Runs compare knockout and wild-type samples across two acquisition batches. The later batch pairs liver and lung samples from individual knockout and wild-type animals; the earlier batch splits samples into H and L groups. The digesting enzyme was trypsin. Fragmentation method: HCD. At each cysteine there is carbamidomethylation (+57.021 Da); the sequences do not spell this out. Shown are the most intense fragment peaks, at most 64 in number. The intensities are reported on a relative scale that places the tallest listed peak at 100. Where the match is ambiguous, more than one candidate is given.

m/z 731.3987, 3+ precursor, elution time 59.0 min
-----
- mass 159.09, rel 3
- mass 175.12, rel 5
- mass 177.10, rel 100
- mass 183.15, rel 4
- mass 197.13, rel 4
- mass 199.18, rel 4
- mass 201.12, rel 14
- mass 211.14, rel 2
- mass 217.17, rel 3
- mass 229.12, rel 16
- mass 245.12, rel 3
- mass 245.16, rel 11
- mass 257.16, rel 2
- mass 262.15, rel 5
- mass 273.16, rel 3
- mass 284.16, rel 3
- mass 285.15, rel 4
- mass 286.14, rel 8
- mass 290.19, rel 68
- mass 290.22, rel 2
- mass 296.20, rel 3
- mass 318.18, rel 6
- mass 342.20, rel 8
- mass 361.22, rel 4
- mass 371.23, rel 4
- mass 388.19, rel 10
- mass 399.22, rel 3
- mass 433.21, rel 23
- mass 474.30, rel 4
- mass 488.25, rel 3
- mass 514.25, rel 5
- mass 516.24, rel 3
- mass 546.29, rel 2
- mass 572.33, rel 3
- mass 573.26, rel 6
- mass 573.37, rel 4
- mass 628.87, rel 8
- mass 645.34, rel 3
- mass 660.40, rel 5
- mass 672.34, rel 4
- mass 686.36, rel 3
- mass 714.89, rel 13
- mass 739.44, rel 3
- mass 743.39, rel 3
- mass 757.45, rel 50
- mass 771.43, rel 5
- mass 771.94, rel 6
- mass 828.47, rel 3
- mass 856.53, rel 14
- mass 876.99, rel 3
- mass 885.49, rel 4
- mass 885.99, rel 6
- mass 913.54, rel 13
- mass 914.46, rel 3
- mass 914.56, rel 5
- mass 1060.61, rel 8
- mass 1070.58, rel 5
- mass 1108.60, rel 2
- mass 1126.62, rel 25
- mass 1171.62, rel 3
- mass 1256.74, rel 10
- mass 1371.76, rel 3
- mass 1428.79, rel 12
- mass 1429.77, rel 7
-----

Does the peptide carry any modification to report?
No, there is none to report.

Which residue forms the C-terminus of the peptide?
R = arginine.

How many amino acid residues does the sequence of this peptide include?
Its length is 20 residues.

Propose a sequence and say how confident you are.
LFQDLMADVVFGVPSVIVSR
Chance of being right: 0.99

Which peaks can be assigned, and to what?
175.12: y1 | 245.12: y2-NH3 | 262.15: y2 | 361.22: y3 | 474.30: y4 | 573.37: y5 | 660.40: y6 | 739.44: y7-H2O | 757.45: y7 | 856.53: y8 | 913.54: y9 | 1060.61: y10

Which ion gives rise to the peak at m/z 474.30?
You are looking at y4 at m/z 474.30, which corresponds to the last 4 residues (IVSR), charge 1+.

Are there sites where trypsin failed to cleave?
It has none.

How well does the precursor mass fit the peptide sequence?
Taking 731.3976 as the calculated m/z, the error equals +1.4 ppm.